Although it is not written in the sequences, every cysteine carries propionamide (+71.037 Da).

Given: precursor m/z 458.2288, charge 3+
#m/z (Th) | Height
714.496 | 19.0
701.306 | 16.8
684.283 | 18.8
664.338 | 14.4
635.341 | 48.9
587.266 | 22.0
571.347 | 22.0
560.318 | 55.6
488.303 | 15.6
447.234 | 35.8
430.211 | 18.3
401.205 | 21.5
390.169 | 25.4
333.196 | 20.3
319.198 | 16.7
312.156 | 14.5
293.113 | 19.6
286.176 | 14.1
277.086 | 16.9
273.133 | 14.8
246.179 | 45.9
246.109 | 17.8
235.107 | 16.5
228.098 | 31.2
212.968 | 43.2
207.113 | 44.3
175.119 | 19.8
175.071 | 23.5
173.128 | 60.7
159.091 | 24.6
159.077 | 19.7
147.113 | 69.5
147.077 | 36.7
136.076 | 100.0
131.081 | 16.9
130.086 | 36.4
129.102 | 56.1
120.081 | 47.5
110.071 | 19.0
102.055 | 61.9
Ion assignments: {"y1": 147.11, "y2": 246.18, "y4": 488.30, "y5": 635.34, "b2": 175.07, "b3": 246.11, "y1-H2O": 129.10, "y1-NH3": 130.09, "y5-CH4SO": 571.35, "b3-H2O": 228.10, "a2": 147.08, "internal LM[+15.9949]E": 390.17, "imm. E": 102.06, "imm. Y": 136.08}
Ranking: {"SSAYESLM[+15.9949]EIVK": 0.99}
Formula: C59H97N13O22S; Monoisotopic mass: 1371.6592 Da; Precursor error: +3.9 ppm; Bond coverage: 6 of 11; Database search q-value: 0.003; Protein match: Importin subunit beta-1 (KPNB1, E1BFV0); Observed mass: 1371.665 Da; Order not shown by the fragments: Y4-L7, E9-I10

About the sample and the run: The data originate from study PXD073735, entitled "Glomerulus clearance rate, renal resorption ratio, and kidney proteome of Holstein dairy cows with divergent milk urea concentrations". Taxonomy: Bos taurus. Sample conditions: strain: German Holstein; material: kidney cortex and medulla; medium: total mixed ration, 15% crude protein. Digestion of the proteins employed trypsin. The experiment used Q Exactive HF as its mass spectrometer.